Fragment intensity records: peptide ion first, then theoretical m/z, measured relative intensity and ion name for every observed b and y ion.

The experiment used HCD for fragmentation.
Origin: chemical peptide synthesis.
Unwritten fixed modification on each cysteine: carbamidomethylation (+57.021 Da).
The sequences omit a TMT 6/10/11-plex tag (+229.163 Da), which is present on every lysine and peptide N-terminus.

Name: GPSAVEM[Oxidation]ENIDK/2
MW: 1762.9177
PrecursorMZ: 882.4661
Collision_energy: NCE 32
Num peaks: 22
287.192 190 b1
376.276 999 y1
384.244 10 b2
471.276 80 b3
491.303 200 y2
542.314 220 b4
604.387 70 y3
641.382 220 b5
718.430 150 y4
739.374 50 y11++
770.425 230 b6
847.472 80 y5
917.460 30 b7
994.508 50 y6
1046.503 40 b8
1123.550 60 y7
1160.546 40 b9
1222.619 30 y8
1273.630 30 b10
1293.656 10 y9
1388.656 140 b11
1477.741 30 y11

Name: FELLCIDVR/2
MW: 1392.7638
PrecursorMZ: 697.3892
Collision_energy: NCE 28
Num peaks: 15
175.119 60 y1
274.187 999 y2
377.239 30 b1
389.214 10 y3
506.281 60 b2
619.365 50 b3
662.329 10 y5
732.449 80 b4
775.413 10 y6
888.497 30 y7
892.480 40 b5
1005.564 30 b6
1017.540 20 y8
1120.591 619 b7
1219.659 20 b8

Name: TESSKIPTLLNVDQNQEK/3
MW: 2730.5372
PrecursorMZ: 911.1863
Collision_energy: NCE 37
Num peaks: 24
331.218 131 b1
376.276 710 y1
460.260 158 b2
496.295 710 b5++
505.318 342 y2
547.292 105 b3
552.837 999 b6++
601.363 105 b7++
633.377 237 y3
651.887 762 b8++
708.429 894 b9++
747.420 315 y4
764.971 500 b10++
821.993 710 b11++
871.527 105 b12++
875.478 394 y5
929.040 315 b13++
990.505 421 y6
991.582 263 b5
1089.574 131 y7
1104.667 289 b6
1203.617 158 y8
1316.701 105 y9
1627.885 131 y12

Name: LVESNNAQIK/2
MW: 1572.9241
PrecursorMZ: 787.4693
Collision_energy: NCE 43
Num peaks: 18
343.254 999 b1
376.276 619 y1
442.323 470 b2
489.360 330 y2
571.365 360 b3
617.418 140 y3
658.397 130 b4
688.456 90 y4
772.440 190 b5
802.498 50 y5
886.483 240 b6
916.541 30 y6
957.520 160 b7
1003.573 70 y7
1085.579 130 b8
1132.616 50 y8
1198.663 30 b9
1231.684 30 y9

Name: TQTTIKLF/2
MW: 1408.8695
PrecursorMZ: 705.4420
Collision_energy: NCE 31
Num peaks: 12
331.218 270 b1
459.276 200 b2
560.324 150 b3
566.361 919 b6++
622.903 999 b7++
636.428 300 y3
661.372 220 b4
749.512 130 y4
774.456 260 b5
850.560 160 y5
951.608 190 y6
1079.666 220 y7

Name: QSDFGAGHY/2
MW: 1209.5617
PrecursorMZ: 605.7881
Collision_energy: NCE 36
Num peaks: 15
182.081 20 y1
319.140 230 y2
358.229 120 b1
376.162 80 y3
445.261 60 b2
447.199 20 y4
504.220 30 y5
515.251 40 b8++
560.288 519 b3
651.289 40 y6
707.356 140 b4
764.378 519 b5
835.415 529 b6
853.348 20 y8
892.436 999 b7

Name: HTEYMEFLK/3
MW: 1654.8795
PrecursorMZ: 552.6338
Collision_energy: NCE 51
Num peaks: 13
184.118 270 b1++
234.642 180 b2++
299.163 150 b3++
367.229 989 b1
376.276 999 y1
380.695 30 b4++
468.277 440 b2
489.360 509 y2
597.319 989 b3
636.428 140 y3
760.383 230 b4
765.471 40 y4
891.423 30 b5

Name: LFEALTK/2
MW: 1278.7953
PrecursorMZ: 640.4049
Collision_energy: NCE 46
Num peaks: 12
343.254 999 b1
376.276 480 y1
477.323 440 y2
490.323 400 b2
590.407 170 y3
619.365 759 b3
661.445 160 y4
690.402 400 b4
790.487 60 y5
803.486 90 b5
904.534 20 b6
937.556 60 y6

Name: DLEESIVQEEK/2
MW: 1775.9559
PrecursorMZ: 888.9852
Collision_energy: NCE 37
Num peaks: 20
345.197 959 b1
376.276 609 y1
458.281 330 b2
505.318 440 y2
587.324 569 b3
634.361 350 y3
716.366 569 b4
762.419 470 y4
803.398 999 b5
861.488 440 y5
916.482 599 b6
974.572 130 y6
1015.551 410 b7
1061.604 220 y7
1143.609 210 b8
1190.647 150 y8
1272.652 110 b9
1319.689 120 y9
1401.695 70 b10
1432.773 90 y10

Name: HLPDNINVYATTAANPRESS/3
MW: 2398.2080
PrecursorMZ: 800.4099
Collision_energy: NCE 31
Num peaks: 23
346.700 20 b4++
367.229 50 b1
403.722 280 b5++
460.264 310 b6++
480.313 190 b2
517.285 999 b7++
566.819 709 b8++
575.278 180 y5
648.351 110 b9++
683.869 90 b10++
689.321 110 y6
692.393 40 b4
734.393 10 b11++
760.358 200 y7
806.436 80 b5
831.396 150 y8
919.520 60 b6
932.443 110 y9
1033.491 170 y10
1104.528 130 y11
1132.631 50 b8
1267.591 110 y12
1295.695 10 b9

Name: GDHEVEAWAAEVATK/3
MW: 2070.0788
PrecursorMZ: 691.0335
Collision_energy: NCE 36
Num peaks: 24
270.142 110 b3++
334.664 519 b4++
376.276 440 y1
384.198 320 b5++
402.219 110 b2
448.719 759 b6++
477.323 470 y2
484.238 999 b7++
539.278 110 b3
548.361 599 y3
577.277 180 b8++
612.796 500 b9++
647.429 260 y4
648.315 110 b10++
668.320 140 b4
712.836 40 b11++
767.389 70 b5
776.472 120 y5
847.509 140 y6
896.431 100 b6
918.546 70 y7
967.468 160 b7
1104.625 10 y8
1153.548 20 b8